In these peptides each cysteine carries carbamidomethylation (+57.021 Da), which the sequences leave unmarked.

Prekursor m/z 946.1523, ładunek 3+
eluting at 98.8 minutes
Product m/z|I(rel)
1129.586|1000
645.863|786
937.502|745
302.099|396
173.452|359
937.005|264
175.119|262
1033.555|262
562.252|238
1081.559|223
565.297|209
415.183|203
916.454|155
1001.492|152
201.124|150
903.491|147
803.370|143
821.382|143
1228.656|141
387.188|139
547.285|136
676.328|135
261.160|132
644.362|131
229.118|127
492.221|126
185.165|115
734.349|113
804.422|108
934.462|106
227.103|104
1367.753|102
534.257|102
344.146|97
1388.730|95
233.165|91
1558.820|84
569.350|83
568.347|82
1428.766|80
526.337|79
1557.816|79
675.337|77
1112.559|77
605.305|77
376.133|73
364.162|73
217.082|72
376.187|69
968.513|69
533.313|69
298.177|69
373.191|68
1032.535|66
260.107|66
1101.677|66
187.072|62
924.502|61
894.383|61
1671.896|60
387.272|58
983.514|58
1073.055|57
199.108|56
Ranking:
1. ADDLFIPEHQLESIVPEVKEERDK [50%]
2. ADDLFLPEHQLESIVPEVKEERDK [50%]
The sequence fits with Ile and with Leu.
Assignments for the leading candidate: 187.072 b2, 302.099 b3, 344.146 internal DDL, 364.162 internal PEH, 376.187 internal DLF, 387.188 a4, 415.183 b4, 492.221 internal PEHQ, 534.257 a5, 547.285 y4, 562.252 b5, 565.297 y9++, 605.305 internal PEHQL, 675.337 b6, 676.328 y5, 734.349 internal PEHQLE, 804.422 y6, 903.491 y7, 968.513 y16++, 1032.535 y8, 1073.055 y18-NH3++, 1081.559 y18++, 1112.559 y9-NH3, 1129.586 y9, 1228.656 y10, 1428.766 y12, 1557.816 y13, 1558.820 y13 M+1

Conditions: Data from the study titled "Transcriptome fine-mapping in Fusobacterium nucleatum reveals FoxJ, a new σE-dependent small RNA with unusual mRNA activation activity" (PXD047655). Sample: Fusobacterium nucleatum subsp. nucleatum ATCC 23726. Conditions of this sample: strain: ATCC 23726; material: cells; genome: NZ_CP028109.1. The digest was prepared with trypsin. Instrument used: Orbitrap Fusion. Fragmentation used: HCD.